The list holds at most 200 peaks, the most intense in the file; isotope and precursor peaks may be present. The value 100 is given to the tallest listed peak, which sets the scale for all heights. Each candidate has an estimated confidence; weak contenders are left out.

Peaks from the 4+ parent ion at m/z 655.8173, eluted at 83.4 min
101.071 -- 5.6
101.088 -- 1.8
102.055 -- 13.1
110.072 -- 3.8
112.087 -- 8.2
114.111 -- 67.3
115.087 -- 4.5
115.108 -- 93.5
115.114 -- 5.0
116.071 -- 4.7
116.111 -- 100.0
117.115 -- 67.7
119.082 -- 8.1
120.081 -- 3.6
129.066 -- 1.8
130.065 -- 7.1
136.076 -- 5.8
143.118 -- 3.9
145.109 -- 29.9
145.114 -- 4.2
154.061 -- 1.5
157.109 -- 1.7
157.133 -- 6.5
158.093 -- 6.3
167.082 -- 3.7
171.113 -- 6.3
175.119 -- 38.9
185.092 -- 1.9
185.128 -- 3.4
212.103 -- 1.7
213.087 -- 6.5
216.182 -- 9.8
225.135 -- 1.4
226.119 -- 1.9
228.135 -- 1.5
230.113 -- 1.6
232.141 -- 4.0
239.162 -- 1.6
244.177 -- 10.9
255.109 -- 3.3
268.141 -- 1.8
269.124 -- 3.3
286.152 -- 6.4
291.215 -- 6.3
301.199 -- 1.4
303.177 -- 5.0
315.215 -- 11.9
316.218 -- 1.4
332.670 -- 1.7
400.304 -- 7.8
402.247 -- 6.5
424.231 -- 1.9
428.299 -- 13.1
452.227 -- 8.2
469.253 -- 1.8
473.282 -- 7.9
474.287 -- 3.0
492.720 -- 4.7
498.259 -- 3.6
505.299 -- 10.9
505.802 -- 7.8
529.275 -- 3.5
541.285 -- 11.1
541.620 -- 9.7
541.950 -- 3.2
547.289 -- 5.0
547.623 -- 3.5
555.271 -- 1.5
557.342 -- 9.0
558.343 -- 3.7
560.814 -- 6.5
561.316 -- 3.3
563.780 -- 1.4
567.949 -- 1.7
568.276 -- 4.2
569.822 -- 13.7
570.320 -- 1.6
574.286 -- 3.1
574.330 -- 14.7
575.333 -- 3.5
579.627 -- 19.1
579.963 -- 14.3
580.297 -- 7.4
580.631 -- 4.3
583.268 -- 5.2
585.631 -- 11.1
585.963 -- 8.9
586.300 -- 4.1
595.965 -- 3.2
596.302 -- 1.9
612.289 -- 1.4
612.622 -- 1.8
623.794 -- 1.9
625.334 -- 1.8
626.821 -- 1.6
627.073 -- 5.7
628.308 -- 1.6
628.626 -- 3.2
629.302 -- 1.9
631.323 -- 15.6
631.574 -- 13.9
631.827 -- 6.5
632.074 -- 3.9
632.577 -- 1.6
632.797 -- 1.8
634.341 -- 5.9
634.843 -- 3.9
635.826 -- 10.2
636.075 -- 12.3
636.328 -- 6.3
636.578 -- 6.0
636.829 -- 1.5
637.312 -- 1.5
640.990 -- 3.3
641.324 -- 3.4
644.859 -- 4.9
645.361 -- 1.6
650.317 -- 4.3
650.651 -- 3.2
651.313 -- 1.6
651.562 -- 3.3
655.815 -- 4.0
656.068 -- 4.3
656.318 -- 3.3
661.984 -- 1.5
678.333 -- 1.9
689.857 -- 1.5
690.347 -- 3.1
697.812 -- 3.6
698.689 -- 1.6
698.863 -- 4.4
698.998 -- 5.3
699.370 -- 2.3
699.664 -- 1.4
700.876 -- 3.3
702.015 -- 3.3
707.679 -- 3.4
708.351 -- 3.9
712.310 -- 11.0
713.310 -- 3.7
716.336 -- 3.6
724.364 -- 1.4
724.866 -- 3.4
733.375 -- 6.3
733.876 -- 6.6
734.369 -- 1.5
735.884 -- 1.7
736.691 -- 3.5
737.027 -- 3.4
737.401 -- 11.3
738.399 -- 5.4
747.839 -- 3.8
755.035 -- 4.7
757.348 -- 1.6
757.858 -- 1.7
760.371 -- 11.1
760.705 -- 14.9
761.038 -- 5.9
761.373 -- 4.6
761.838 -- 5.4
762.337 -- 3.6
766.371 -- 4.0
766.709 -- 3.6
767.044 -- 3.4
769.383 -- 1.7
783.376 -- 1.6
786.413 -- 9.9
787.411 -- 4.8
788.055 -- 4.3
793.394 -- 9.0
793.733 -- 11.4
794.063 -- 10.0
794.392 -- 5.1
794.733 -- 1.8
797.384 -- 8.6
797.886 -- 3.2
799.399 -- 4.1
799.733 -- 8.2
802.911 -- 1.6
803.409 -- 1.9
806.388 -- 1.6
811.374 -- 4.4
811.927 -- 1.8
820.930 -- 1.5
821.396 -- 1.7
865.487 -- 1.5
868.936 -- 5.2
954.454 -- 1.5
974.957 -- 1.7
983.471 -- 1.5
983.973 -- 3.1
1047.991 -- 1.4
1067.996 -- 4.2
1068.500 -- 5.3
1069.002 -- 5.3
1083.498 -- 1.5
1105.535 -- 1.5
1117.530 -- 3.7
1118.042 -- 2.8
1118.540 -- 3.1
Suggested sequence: [iTRAQ4plex]-VALENDDRS[Phospho]EEEK[iTRAQ4plex]YTAVQR (99%)
Chemical formula: C101[13C]6H175N30[15N]2O42P
Cleavages seen: 16 of 18
Protein match: Ataxin-2 (Atxn2, O70305)
Peaks accounted for: Imm-Q (101.07) | Imm-E (102.06) | Imm-R-NH3 (112.09) | reporter ion (114.11) | reporter ion (115.11) | reporter ion (115.11) | reporter ion (116.11) | reporter ion (117.12) | Imm-Y (136.08) | intact tag (145.11) | y(1)-H2O (157.11) | y(1)-NH3 (158.09) | y(1) (175.12) | a(1) (216.18) | b(1) (244.18) | y(2)-NH3 (286.15) | y(2) (303.18) | b(2) (315.22) | b(2) isotope (316.22) | a(3) (400.30) | y(3) (402.25) | b(3) (428.30) | y(4) (473.28) | y(4) isotope (474.29) | y(7)^2+ (505.30) | y(7)^2+ isotope (505.80) | b(8)^2+ (529.28) | b(4) (557.34) | b(4) isotope (558.34) | y(8)-H2O^2+ (560.81) | y(8)-H2O^2+ isotope (561.32) | b(9)-H3PO4^2+ (563.78) | y(8)^2+ (569.82) | y(8)^2+ isotope (570.32) | y(5) (574.33) | y(5) isotope (575.33) | y(13)^3+ (612.29) | y(13)^3+ isotope (612.62) | y(9)-H2O^2+ (625.33) | b(10)-H3PO4^2+ (628.31) | b(13)^3+ (628.63) | precursor-H3PO4^4+ (631.32) | precursor-H3PO4^4+ isotope (631.57) | precursor-H3PO4^4+ 2nd isotope (631.83) | precursor-H3PO4^4+ 3rd isotope (632.07) | y(9)^2+ (634.34) | y(9)^2+ isotope (634.84) | precursor-NH3^4+ (651.56) | precursor^4+ (655.82) | precursor^4+ isotope (656.07) | precursor^4+ 2nd isotope (656.32) | y(10)-H2O^2+ (689.86) | y(10)-NH3^2+ (690.35) | y(10)^2+ (698.86) | y(10)^2+ isotope (699.37) | y(11)-H3PO4^2+ (733.38) | y(11)-H3PO4^2+ isotope (733.88) | y(6) (737.40) | y(6) isotope (738.40) | b(12)-H3PO4^2+ (757.35) | b(6)-NH3 (769.38) | b(6) (786.41) | b(6) isotope (787.41) | y(13)-H3PO4^2+ (868.94) | y(15)-H3PO4^2+ (983.47) | y(15)-H3PO4^2+ isotope (983.97) | y(16)-H3PO4^2+ (1047.99)

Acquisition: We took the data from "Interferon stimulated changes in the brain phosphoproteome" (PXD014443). The specimen is from Mus musculus. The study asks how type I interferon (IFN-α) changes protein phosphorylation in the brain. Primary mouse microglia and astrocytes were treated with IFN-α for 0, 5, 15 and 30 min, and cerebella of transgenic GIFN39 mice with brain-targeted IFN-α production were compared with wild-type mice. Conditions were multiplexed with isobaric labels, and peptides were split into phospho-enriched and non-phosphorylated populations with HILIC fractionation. The sample: material: primary astrocytes; extract: singly phosphorylated peptides; fraction: 2. Digestion was done with trypsin. Data acquired on Q Exactive.